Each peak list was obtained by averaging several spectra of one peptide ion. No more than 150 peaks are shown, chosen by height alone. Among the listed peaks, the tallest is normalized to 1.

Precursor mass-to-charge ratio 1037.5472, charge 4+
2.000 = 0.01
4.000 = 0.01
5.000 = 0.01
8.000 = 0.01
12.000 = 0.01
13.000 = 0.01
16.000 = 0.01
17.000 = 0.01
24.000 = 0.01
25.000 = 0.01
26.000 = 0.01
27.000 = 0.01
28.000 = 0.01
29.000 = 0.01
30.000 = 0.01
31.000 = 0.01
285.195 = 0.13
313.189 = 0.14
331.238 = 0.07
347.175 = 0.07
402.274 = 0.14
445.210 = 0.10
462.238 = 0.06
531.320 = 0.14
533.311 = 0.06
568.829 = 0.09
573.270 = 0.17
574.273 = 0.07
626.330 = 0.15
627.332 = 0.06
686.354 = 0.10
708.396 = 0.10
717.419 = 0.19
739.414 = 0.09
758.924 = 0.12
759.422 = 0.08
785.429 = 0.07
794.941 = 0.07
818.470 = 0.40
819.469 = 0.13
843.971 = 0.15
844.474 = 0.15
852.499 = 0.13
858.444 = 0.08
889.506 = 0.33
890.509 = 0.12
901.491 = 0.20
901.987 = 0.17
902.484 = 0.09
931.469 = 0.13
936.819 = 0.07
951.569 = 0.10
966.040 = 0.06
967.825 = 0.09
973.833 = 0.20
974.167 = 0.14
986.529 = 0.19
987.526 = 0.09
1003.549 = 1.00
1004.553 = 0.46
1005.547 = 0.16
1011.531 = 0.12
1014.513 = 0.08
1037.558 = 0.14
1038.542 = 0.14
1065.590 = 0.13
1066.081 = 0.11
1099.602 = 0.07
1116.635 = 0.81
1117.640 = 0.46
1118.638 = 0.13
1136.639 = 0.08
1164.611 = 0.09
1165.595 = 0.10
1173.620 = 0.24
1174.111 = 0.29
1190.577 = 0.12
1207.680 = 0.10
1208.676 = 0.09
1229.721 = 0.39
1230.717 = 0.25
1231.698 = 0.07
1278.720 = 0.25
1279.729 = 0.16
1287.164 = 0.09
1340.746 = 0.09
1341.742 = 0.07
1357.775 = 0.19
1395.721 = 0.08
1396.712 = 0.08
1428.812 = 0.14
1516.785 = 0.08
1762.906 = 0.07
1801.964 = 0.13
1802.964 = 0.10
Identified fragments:
331.238 → y3 +IAK
402.274 → y4 +A
531.320 → y5 +E
717.419 → y7 +SV
818.470 → y8 +T
889.506 → y9 +A
1003.549 → y10 +N
1116.635 → y11 +L
1229.721 → y12 +L
1357.775 → y13 +Q
1428.812 → y14 +A
626.330 → b6
739.414 → b7 +I
852.499 → b8 +I
951.569 → b9 +V
533.311 → b10^2+ +N
1136.639 → b11 +A
568.829 → b11^2+
1207.680 → b12 +A
1278.720 → b13 +A
708.396 → b14^2+ +H
758.924 → b15^2+ +T
843.971 → b17^2+ +AV
1801.964 → b18 +D
901.491 → b18^2+
1173.620 → b23^2+
1395.721 → b27^2+
986.529 → y10-NH3
1099.602 → y11-NH3
1340.746 → y13-NH3
785.429 → b16-H2O^2+
1164.611 → b23-H2O^2+
1037.558 → precursor^4+
313.189 → int. AQL
347.175 → int. FAQ
445.210 → int. PEFA
573.270 → int. PEFAQ
686.354 → int. PEFAQL
574.273 → int. PEFAQ isotope
627.332 → b6 isotope
759.422 → b15^2+ isotope
819.469 → y8 isotope
844.474 → b17^2+ isotope
890.509 → y9 isotope
901.987 → b18^2+ isotope
902.484 → b18^2+ 2nd isotope
987.526 → y10-NH3 isotope
1004.553 → y10 isotope
1005.547 → y10 2nd isotope
1117.640 → y11 isotope
1118.638 → y11 2nd isotope
1174.111 → b23^2+ isotope
1208.676 → b12 isotope
1230.717 → y12 isotope
1279.729 → b13 isotope
1341.742 → y13-NH3 isotope
1802.964 → b18 isotope
Best candidate: GSIRPDIIVNAAAHTAVDKAESEPEFAQLLNATSVEAIAK (99%)
Calculated monoisotopic mass: 4146.1597 Da
Residues the ladder does not order: G1-D6, A16-V17, K19-E23, P24-F26, S34-V35, I38-K40

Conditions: Sample species: Escherichia coli. Fragmented by HCD.